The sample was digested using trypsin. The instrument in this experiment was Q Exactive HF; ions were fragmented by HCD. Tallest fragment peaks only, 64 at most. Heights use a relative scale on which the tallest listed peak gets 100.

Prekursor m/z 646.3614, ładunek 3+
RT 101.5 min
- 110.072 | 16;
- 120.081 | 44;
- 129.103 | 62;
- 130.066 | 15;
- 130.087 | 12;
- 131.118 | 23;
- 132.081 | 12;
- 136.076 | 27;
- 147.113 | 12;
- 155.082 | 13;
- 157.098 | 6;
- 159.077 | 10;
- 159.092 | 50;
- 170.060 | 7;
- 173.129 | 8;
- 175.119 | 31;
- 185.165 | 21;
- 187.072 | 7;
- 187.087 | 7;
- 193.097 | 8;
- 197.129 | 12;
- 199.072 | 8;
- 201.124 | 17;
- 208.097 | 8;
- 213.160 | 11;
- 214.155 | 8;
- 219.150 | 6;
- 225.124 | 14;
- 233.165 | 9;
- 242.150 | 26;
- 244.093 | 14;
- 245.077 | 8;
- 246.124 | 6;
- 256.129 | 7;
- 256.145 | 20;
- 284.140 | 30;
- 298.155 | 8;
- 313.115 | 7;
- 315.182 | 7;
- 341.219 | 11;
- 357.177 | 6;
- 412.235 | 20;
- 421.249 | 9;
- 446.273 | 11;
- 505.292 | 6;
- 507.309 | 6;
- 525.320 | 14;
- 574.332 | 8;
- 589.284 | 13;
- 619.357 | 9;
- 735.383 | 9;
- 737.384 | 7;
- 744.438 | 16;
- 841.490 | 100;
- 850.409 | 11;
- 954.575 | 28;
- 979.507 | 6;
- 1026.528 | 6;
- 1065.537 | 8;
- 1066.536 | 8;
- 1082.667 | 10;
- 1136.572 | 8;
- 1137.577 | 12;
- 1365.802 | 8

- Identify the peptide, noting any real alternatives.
  LQDSQPWKLPGLQATVR
Match probability: 99%

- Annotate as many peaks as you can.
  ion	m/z
y(8)+	841.49
imm(W)	159.09
y(1)+	175.12
y(9)+	954.58
b(2)+	242.15
PWK internal	412.24
y(7)+	744.44
b(2)-NH3+	225.12
PWKL internal	525.32
y(4)+	446.27
y(10)+	1082.67
y(8)++	421.25
a(2)+	214.16
y(5)+	574.33
y(12)+	1365.80
b(3)+	357.18
Apparently also in the isolation window: VLQLTSWDEDAWASKDTEAMKR, charge 4, m/z 645.82; its peaks: b(2)+ 213.16, b(3)+ 341.22, y(4)+ 505.29, y(6)+ 735.38, y(7)+ 850.41, y(9)+ 1065.54, y(10)+ 1136.57